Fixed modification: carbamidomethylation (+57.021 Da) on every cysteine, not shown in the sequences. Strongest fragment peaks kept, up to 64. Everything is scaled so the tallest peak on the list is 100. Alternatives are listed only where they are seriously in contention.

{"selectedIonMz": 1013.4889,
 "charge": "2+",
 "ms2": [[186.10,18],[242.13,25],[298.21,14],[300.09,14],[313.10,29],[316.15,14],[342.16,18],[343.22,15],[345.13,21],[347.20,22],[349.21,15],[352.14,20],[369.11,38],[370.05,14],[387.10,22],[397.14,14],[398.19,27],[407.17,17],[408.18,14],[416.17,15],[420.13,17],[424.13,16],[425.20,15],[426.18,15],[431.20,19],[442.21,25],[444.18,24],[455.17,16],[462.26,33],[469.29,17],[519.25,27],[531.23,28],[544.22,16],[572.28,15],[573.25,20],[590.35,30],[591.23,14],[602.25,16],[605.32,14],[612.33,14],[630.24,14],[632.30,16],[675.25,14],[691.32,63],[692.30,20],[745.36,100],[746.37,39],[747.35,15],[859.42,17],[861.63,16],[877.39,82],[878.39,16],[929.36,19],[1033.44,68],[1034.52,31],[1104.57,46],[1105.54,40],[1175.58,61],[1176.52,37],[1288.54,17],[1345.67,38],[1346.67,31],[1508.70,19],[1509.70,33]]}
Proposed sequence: ANNSMYGLAAGVWTQDVTK (confidence 99%)
Modified residues: none
Monoisotopic mass: 2024.9626 Da
Mass error: +0.3 ppm
Bonds covered: 14 of 18
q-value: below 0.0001
Source protein: Aldehyde dehydrogenase (Acceptor) (Tery_2599, Q111M9)
Protein positions: 415-433
Protein's organism: Trichodesmium erythraeum
Observed mass: 2024.963 Da
Order not fixed by the main ion series: A1-N2, G11-V12, V17-K19
Ions assigned:
186.10  b2
300.09  b3
347.20  y3
369.11  b4-H2O
387.10  b4
444.18  y4-H2O
462.26  y4
572.28  y5-H2O
573.25  y5-NH3
590.35  y5
591.23  y5+i
691.32  y6
692.30  y6+i
859.42  y7-H2O
877.39  y7
878.39  y7+i
1033.44  y9
1034.52  y9+i
1104.57  y10
1105.54  y10+i
1175.58  y11
1176.52  y11+i
1288.54  y12
1345.67  y13
1346.67  y13+i
1508.70  y14

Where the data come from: The specimen is from Trichodesmium erythraeum IMS101. Conditions of this sample: strain: IMS101. Enzyme: trypsin. MS used: Orbitrap Fusion. Fragment masses are of low resolution, good to about 0.5 m/z.